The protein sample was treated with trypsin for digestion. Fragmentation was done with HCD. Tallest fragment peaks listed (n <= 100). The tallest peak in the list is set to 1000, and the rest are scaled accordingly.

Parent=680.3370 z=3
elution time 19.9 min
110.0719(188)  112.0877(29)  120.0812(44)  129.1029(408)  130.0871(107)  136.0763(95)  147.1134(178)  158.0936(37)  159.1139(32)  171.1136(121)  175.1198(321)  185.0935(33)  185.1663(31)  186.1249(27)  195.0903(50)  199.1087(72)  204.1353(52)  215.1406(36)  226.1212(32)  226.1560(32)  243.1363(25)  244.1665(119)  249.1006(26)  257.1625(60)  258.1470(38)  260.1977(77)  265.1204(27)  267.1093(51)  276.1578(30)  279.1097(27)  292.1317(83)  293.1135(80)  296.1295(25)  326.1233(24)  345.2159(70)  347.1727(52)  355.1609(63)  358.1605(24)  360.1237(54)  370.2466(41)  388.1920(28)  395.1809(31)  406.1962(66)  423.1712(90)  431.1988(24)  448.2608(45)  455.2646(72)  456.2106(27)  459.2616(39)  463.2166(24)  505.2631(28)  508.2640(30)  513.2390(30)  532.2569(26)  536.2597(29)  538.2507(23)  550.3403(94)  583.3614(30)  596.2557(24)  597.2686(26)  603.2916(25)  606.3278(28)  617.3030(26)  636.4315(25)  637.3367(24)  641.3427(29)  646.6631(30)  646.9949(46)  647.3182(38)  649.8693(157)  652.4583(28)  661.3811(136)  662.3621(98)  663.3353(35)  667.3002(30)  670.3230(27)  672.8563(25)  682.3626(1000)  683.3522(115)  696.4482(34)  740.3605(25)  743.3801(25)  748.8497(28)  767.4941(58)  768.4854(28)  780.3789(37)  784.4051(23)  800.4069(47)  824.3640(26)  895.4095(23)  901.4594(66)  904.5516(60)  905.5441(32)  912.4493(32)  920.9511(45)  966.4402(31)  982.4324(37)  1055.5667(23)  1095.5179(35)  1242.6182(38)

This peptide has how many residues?
It contains 19 residues.

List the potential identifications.
TPSSTSHVNNLTGHFNPTK
Confidence in the match: 95%

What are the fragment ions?
147.1134  y1 +K
345.2159  y3 +PT
459.2616  y4 +N
606.3278  y5 +F
743.3801  y6 +H
800.4069  y7 +G
901.4594  y8 +T
1242.6182  y11 +NNL
920.9511  y17(2+)
199.1087  b2 +TP
456.2106  b9(2+)
513.2390  b10(2+) +N
129.1029  y1-H2O
130.0871  y1-NH3
912.4493  y17-NH3(2+)
355.1609  b4-H2O
171.1136  a2
258.1470  a3
110.0719  imm(H)
120.0812  imm(F)

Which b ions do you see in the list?
b2, b9 and b10.

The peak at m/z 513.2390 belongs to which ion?
m/z 513.2390: b10(2+), the first 10 residues (TPSSTSHVNN), charge 2+.

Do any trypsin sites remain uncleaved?
No, none.

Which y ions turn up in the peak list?
y1, y3, y4, y5, y6, y7, y8, y11 and y17.